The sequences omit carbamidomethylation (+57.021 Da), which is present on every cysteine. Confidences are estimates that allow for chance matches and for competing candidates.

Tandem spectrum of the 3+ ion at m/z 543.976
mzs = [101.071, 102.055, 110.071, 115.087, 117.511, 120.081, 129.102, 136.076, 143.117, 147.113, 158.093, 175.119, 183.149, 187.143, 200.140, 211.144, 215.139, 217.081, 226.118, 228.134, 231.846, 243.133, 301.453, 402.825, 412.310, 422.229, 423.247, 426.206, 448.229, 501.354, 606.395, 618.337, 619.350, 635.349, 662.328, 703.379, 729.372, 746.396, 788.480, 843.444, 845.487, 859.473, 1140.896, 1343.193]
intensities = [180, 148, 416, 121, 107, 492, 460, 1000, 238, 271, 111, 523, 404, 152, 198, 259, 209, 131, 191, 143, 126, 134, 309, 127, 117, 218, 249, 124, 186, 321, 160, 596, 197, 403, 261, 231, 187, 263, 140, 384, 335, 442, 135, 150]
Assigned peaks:
175.119,y1
448.229,y4
618.337,y6
746.396,y7
843.444,y8
422.229,y8++
158.093,y1-NH3
729.372,y7-NH3
606.395,b6-H2O
101.071,imm Q
136.076,imm Y
Peptide: KLAPITYPQGLAMAR
Conf.: very likely, 90%
Modified residues: none
Calculated mass: 1628.9072 Da
Share of listed intensity explained: 33%
Bonds covered: 5 of 14
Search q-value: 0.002
Order not shown by the fragments: K1-Y7, G10-L11, A12-A14

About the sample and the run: The origin of the sample is Sus scrofa domesticus. Proteins were digested with trypsin. MS instrument: Q Exactive HF | fragmentation: HCD.